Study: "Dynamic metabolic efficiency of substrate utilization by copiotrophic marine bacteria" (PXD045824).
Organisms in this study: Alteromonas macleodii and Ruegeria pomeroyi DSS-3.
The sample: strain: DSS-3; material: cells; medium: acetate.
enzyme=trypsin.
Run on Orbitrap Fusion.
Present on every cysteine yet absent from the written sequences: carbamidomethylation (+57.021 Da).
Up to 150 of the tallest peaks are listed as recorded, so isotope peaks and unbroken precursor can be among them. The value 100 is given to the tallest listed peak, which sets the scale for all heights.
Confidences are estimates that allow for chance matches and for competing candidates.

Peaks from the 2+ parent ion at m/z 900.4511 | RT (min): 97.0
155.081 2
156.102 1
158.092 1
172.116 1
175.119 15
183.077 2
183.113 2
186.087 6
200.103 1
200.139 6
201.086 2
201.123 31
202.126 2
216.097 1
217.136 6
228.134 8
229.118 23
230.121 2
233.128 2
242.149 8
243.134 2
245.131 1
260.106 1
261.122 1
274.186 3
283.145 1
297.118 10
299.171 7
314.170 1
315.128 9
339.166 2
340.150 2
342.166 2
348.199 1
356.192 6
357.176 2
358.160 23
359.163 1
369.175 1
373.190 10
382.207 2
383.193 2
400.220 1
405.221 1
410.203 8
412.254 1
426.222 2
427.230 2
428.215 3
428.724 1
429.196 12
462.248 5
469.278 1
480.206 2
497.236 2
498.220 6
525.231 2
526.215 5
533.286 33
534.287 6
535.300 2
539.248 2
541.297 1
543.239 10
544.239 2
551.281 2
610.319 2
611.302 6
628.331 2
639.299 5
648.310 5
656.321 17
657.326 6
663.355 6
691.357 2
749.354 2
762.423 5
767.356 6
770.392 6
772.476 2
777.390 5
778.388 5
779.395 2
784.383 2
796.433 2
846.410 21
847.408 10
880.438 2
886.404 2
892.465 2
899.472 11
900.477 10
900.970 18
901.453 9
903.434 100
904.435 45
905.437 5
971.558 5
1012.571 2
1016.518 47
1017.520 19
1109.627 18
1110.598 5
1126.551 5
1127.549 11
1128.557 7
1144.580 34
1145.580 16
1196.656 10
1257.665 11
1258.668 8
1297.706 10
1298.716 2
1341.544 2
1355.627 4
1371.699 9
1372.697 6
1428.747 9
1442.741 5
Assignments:
* 155.08 = GP internal
* 158.09 = y1-NH3
* 175.12 = y1
* 183.08 = EA-H2O internal
* 186.09 = AN internal
* 200.14 = NL-CO internal
* 201.09 = EA internal
* 201.12 = a2
* 202.13 = a2 M+1
* 228.13 = NL internal
* 229.12 = b2
* 230.12 = b2 M+1
* 242.15 = LQ internal
* 243.13 = IE internal
* 260.11 = AGM internal
* 274.19 = y2
* 297.12 = EAN-H2O internal
* 299.17 = ANL internal
* 314.17 = IEA internal
* 315.13 = EAN internal
* 340.15 = b3-H2O
* 356.19 = NLQ internal
* 358.16 = b3
* 359.16 = b3 M+1
* 405.22 = y3
* 412.25 = LQIG internal
* 427.23 = ANLQ internal
* 428.22 = IEAN internal
* 429.20 = b4
* 462.25 = y4
* 469.28 = NLQI internal
* 525.23 = b5-H2O
* 526.22 = b5-NH3
* 533.29 = y5
* 534.29 = y5 M+1
* 543.24 = b5
* 544.24 = b5 M+1
* 628.33 = a6
* 639.30 = b6-NH3
* 648.31 = y6
* 656.32 = b6
* 657.33 = b6 M+1
* 749.35 = y7
* 767.36 = b7-NH3
* 777.39 = y15-H2O²⁺
* 784.38 = b7
* 846.41 = y8
* 847.41 = y8 M+1
* 880.44 = b8-NH3
* 886.40 = y9-NH3
* 903.43 = y9
* 904.44 = y9 M+1
* 905.44 = y9 M+2
* 1016.52 = y10
* 1017.52 = y10 M+1
* 1126.55 = y11-H2O
* 1127.55 = y11-NH3
* 1128.56 = y11-NH3 M+1
* 1144.58 = y11
* 1145.58 = y11 M+1
* 1257.67 = y12
* 1258.67 = y12 M+1
* 1371.70 = y13
* 1372.70 = y13 M+1
* 1442.74 = y14
Proposed peptide: DIEANLQIGPTDAGMVR
P(correct): 99%
Close rivals: none found
PTMs: none | Elemental formula: C75H126N22O27S | Precursor mass error: -0.4 ppm | Cleavages seen: 15 of 16 | Order not fixed by the main ion series: D1-I2